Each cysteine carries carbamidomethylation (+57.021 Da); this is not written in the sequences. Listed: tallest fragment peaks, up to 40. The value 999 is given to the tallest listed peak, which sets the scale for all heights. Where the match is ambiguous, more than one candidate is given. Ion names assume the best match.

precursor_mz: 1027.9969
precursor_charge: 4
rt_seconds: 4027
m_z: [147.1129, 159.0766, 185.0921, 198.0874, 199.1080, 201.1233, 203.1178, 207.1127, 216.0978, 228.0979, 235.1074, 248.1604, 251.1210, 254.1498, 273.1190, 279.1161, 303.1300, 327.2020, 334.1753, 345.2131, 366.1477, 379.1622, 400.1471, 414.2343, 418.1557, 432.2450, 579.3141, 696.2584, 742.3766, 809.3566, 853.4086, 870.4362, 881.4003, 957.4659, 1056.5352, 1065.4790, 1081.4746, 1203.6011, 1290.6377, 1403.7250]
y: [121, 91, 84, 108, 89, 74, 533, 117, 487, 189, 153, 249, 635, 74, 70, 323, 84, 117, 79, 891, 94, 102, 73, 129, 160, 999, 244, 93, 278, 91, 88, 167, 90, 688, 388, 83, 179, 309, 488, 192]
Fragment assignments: [(147.1129, "y1"), (248.1604, "y2"), (345.2131, "y3"), (432.2450, "y4"), (579.3141, "y5"), (742.3766, "y6"), (870.4362, "y7"), (957.4659, "y8"), (1056.5352, "y9"), (1203.6011, "y10"), (1290.6377, "y11"), (1403.7250, "y12"), (279.1161, "b2"), (366.1477, "b3"), (809.3566, "b7"), (327.2020, "y3-18"), (414.2343, "y4-18"), (853.4086, "y7-17"), (251.1210, "a2"), (159.0766, "internal-TG"), (185.0921, "internal-SP"), (198.0874, "internal-SQ-18"), (199.1080, "internal-PT"), (201.1233, "internal-IS"), (207.1127, "internal-SF-28"), (216.0978, "internal-SQ"), (235.1074, "internal-SF"), (273.1190, "internal-SNA"), (303.1300, "internal-SQS"), (334.1753, "internal-SFV"), (379.1622, "internal-SQY"), (418.1557, "internal-SQSD")]
Best candidate: FMSQSDISNAIDQMAHIGQTTLTGSALSFVSQYFSPTK (highly likely)
Formula: C180H278N46O60S2; Calculated mass: 4107.9558 Da; Bond coverage: 15 of 37; Protein: Collagen alpha-6(VI) chain (COL6A6, A6NMZ7); Position in protein: 679-716; Organism: Homo sapiens; Observed mass: 4107.958 Da; Residues whose order the peaks leave open: F1-M2, Q4-I7, S8-A26

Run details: The specimen is from Homo sapiens. The digestion used trypsin. Acquisition: HCD on Q Exactive.